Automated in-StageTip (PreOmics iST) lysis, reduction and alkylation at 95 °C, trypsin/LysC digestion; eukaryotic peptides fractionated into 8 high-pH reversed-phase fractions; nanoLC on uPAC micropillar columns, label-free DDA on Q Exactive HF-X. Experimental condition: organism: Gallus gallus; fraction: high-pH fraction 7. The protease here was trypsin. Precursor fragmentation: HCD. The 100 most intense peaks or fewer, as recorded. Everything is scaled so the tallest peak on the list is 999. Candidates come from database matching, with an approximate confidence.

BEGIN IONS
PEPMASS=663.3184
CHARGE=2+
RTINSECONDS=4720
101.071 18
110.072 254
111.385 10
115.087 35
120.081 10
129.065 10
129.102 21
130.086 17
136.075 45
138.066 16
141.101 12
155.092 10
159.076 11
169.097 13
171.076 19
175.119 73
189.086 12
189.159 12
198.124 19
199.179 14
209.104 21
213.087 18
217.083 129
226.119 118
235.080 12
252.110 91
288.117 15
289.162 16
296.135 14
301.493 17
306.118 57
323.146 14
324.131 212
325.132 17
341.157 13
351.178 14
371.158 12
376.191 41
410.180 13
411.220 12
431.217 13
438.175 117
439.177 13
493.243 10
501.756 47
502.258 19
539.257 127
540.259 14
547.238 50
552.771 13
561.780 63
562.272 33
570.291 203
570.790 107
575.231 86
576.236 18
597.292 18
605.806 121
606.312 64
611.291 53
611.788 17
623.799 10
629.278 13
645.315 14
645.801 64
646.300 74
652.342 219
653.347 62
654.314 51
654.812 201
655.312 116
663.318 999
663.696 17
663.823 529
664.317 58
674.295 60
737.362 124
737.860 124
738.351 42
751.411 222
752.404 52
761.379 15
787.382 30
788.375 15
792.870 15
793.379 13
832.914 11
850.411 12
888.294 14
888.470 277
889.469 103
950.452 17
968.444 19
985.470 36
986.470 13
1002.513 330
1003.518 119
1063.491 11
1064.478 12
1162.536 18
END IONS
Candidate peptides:
  DAHNHVLYSNR, probability 99%
PTMs: none
Molecular formula: C56H84N20O18
Calculated monoisotopic mass: 1324.6272 Da
Intensity explained: 78%
Bond coverage: 10 of 10
From protein: Stress-induced-phosphoprotein 1 (STIP1, A0A8V0X7X7)
Species: Gallus gallus
Measured neutral mass: 1324.622 Da
Peak annotations: 110.072 imm. H; 136.075 imm. Y; 159.076 a2; 175.119 y1; 209.104 AH internal; 252.110 HN internal; 288.117 b5++; 289.162 y2; 296.135 a3; 306.118 b3-H2O; 323.146 AHN internal; 324.131 b3; 325.132 b3 isotope; 351.178 NHV internal; 376.191 y3; 410.180 a4; 438.175 b4; 439.177 b4 isotope; 493.243 y8-NH3++; 501.756 y8++; 502.258 y8++ isotope; 539.257 y4; 540.259 y4 isotope; 547.238 a5; 561.780 y9-NH3++; 570.291 y9++; 570.790 y9++ isotope; 575.231 b5; 576.236 b5 isotope; 597.292 y10-NH3++; 605.806 y10++; 606.312 y10++ isotope; 652.342 y5; 653.347 y5 isotope; 654.314 p-H2O++; 654.812 p-NH3++; 655.312 p-NH3++ isotope; 663.318 p++; 663.823 p++ isotope; 674.295 b6; 751.411 y6; 787.382 b7; 888.470 y7; 889.469 y7 isotope; 950.452 b8; 1002.513 y8; 1003.518 y8 isotope